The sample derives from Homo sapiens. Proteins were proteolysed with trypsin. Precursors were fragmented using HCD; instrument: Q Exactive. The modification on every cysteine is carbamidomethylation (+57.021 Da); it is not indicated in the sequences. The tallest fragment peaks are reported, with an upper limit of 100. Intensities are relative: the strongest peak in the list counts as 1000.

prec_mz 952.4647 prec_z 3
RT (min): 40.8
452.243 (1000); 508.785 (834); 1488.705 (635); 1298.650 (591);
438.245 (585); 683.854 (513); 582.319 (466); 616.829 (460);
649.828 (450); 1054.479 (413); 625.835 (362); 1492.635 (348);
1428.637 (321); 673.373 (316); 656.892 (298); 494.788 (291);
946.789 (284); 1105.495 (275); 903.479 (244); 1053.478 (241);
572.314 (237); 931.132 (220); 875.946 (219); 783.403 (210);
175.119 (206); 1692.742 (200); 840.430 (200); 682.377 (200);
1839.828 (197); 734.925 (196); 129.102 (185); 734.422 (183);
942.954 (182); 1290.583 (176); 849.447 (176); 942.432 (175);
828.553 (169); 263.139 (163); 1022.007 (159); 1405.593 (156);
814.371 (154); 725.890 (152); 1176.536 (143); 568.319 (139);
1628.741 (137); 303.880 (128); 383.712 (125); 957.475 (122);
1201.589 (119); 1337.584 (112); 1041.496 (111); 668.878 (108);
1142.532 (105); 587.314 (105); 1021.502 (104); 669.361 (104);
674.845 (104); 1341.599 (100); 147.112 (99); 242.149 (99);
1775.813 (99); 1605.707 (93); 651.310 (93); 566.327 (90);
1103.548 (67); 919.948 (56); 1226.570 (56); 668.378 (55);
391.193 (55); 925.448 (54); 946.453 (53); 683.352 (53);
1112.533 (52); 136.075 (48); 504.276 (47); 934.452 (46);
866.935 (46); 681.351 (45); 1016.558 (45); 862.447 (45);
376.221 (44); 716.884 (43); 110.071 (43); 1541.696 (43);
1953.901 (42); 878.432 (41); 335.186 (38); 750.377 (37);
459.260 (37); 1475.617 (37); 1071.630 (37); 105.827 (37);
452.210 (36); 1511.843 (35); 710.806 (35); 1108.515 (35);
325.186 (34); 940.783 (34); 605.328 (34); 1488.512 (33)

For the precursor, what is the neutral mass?
Multiplying (m/z − 1.00728) by 3 gives a neutral mass of 2854.372 Da.

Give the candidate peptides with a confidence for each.
KRSEAPPHIFSISDNAYQYM(+15.99)LTDR
Match confidence: almost certain

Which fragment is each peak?
Imm-H 110.071; Imm-Y 136.075; y1 175.119; b6²⁺ 335.186; b7²⁺ 383.712; y3 391.193; b8²⁺ 452.243; y4 504.276; b9²⁺ 508.785; b5 572.314; b10²⁺ 582.319; y5-CH4SO 587.314; b11-H2O²⁺ 616.829; b11²⁺ 625.835; y5 651.310; b6 669.361; b12-H2O²⁺ 673.373; b12²⁺ 682.377; b13-H2O²⁺ 716.884; b13²⁺ 725.890; y6-CH4SO 750.377; b14²⁺ 783.403; y6 814.371; b15²⁺ 840.430; b16-H2O²⁺ 866.935; b16²⁺ 875.946; y7-CH4SO 878.432; b8 903.479; prec-CH4SO³⁺ 931.132; y7 942.432; prec-H2O³⁺ 946.453; prec-NH3³⁺ 946.789; b17²⁺ 957.475; b9 1016.558; b18²⁺ 1021.502; b18²⁺+i 1022.007; y8-CH4SO 1041.496; y8 1105.495; y9-CH4SO 1112.533; y19²⁺ 1142.532; y9 1176.536; y10-CH4SO 1226.570; y10 1290.583; y11-CH4SO 1341.599; y11 1405.593; y12-CH4SO 1428.637; y12-NH3 1475.617; y12 1492.635; y13 1605.707; y14-CH4SO 1628.741; y14 1692.742; y15-CH4SO 1775.813; y15 1839.828

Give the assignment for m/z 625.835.
The m/z 625.835 peak is b11²⁺, meaning the first 11 residues (KRSEAPPHIFS), charge 2+.

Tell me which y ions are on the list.
y1, y3, y4, y5, y6, y7, y8, y9, y10, y11, y12, y13, y14, y15 and y19.